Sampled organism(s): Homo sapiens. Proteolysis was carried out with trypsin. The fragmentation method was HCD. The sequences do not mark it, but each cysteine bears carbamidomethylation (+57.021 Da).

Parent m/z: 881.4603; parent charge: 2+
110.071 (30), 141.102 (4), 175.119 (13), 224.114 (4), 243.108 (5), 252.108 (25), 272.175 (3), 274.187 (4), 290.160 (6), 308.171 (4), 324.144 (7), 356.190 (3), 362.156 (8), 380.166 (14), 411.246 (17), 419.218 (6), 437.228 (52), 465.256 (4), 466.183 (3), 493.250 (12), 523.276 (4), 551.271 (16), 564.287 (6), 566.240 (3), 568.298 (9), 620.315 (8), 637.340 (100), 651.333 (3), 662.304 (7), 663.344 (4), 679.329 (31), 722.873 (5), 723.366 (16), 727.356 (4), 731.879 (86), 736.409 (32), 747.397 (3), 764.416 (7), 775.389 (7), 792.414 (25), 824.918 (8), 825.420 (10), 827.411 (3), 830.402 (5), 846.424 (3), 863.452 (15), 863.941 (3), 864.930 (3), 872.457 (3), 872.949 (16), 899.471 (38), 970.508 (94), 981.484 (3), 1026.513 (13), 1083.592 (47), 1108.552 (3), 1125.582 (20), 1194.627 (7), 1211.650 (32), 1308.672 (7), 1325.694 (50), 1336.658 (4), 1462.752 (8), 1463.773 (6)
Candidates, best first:
- LWHNQIAYVPEHVR (0.99)
Modified residues: none; Precursor mass error: -2.9 ppm; Bond coverage: 12 of 13; Species: Homo sapiens; Residues whose order the peaks leave open: P10-E11
What each peak is: 110.071 [imm H] | 175.119 [y1] | 224.114 [internal-HN-CO] | 243.108 [internal-NQ] | 252.108 [internal-HN] | 272.175 [a2] | 274.187 [y2] | 324.144 [internal-WH] | 356.190 [internal-NQI] | 380.166 [internal-HNQ] | 411.246 [y3] | 419.218 [b3-H2O] | 437.228 [b3] | 493.250 [internal-HNQI] | 523.276 [a4] | 551.271 [b4] | 620.315 [y5-NH3] | 637.340 [y5] | 651.333 [a5] | 662.304 [b5-NH3] | 663.344 [y11^2+] | 679.329 [b5] | 722.873 [y12-H2O^2+] | 723.366 [y12-NH3^2+] | 731.879 [y12^2+] | 736.409 [y6] | 764.416 [a6] | 775.389 [b6-NH3] | 792.414 [b6] | 824.918 [y13^2+] | 825.420 [y13^2+ 13C] | 846.424 [b7-NH3] | 863.452 [b7] | 872.457 [precursor-H2O^2+] | 872.949 [precursor-NH3^2+] | 899.471 [y7] | 970.508 [y8] | 1026.513 [b8] | 1083.592 [y9] | 1108.552 [b9-NH3] | 1125.582 [b9] | 1194.627 [y10-NH3] | 1211.650 [y10] | 1308.672 [y11-NH3] | 1325.694 [y11] | 1462.752 [y12]